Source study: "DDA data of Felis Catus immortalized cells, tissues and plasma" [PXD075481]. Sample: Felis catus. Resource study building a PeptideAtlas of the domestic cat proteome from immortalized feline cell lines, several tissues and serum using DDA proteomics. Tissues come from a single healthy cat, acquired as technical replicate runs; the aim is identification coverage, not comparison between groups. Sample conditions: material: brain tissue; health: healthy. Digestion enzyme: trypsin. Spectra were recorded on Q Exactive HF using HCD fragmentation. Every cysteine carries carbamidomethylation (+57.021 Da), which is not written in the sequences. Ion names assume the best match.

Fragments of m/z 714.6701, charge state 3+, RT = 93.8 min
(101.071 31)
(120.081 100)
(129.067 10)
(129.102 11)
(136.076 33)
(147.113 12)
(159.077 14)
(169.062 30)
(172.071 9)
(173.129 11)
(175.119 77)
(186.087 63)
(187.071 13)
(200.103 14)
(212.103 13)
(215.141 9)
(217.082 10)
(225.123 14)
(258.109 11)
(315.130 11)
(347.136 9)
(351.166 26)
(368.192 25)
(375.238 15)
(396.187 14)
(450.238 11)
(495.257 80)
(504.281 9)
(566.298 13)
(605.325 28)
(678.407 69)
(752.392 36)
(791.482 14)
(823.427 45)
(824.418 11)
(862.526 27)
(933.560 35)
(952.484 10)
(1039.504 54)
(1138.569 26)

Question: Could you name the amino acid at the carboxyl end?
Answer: Residue: arginine (R).

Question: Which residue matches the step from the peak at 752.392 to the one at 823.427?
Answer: The distance between the peaks is 71.035, which fits the residue mass of alanine (A), 71.037.

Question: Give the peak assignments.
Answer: y1 +R 175.119 | y3 +TV 375.238 | y4 +E 504.281 | y5 +T 605.325 | y6 +F 752.392 | y7 +A 823.427 | y8 +E 952.484 | y9 +S 1039.504 | y10 +V 1138.569 | b2 +GQ 186.087 | b3 +E 315.130 | y6-NH3 2+ 368.192 | b2-NH3 169.062 | internal AQ 200.103 | internal LT 215.141 | internal SE 217.082 | internal QE 258.109 | internal M(ox)AQ 347.136 | imm(Q) 101.071 | imm(F) 120.081

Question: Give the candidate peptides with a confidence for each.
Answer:
- GQELTEM(ox)AQVSEAFTETVR - confident, 99%

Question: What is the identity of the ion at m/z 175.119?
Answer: m/z 175.119 = y1; the last residue (R), charge 1+.